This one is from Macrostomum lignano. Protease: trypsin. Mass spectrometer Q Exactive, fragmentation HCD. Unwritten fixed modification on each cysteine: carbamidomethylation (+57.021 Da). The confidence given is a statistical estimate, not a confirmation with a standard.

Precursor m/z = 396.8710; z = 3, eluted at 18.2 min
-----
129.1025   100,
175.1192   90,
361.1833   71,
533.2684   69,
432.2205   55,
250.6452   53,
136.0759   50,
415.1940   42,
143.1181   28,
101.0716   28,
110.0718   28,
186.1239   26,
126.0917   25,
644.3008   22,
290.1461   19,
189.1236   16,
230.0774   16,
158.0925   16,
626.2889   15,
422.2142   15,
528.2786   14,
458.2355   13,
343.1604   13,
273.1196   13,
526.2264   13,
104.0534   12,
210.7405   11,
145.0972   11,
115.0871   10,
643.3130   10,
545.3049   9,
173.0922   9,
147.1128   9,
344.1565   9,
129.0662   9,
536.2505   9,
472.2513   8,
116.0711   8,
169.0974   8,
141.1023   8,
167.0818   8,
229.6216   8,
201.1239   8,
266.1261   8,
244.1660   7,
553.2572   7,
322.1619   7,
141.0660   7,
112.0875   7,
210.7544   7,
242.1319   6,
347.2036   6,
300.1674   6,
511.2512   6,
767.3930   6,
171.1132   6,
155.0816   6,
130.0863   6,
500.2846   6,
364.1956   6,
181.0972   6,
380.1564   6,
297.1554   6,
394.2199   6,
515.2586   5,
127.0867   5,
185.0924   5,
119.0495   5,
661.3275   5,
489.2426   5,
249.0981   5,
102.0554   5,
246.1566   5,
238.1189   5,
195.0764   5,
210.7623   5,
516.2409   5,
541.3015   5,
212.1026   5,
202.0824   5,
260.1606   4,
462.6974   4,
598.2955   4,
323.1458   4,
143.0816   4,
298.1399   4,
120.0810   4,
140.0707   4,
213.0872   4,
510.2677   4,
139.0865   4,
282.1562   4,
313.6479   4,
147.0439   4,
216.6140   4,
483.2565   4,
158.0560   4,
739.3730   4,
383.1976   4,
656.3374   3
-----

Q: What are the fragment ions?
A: y1 175.1192, y2 290.1461, y3 361.1833, y3 2+ 181.0972, y4 432.2205, y4 2+ 216.6140, y5 533.2684, y6 661.3275, b2 186.1239, b3 300.1674, b4 415.1940, b5 528.2786, b6 656.3374, y1-NH3 158.0925, y2-NH3 273.1196, y3-NH3 344.1565, y5-H2O 515.2586, y5-NH3 516.2409, y6-H2O 643.3130, y6-NH3 644.3008, y6-H2O 2+ 322.1619, b2-NH3 169.0974, b3-H2O 282.1562, b5-H2O 510.2677, b5-NH3 511.2512, b7-H2O 739.3730, a5 500.2846, internal NDL 343.1604, Imm-Q 101.0716, Imm-R-NH3 112.0875

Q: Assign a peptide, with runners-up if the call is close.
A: {"GKNDLQTAADR": "99%"}

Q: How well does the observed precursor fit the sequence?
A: The m/z calculates to 396.8704, so the error is +1.4 ppm.

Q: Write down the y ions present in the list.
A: y1, y2, y3, y4, y5 and y6.

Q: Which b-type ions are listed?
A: b2, b3, b4, b5 and b6.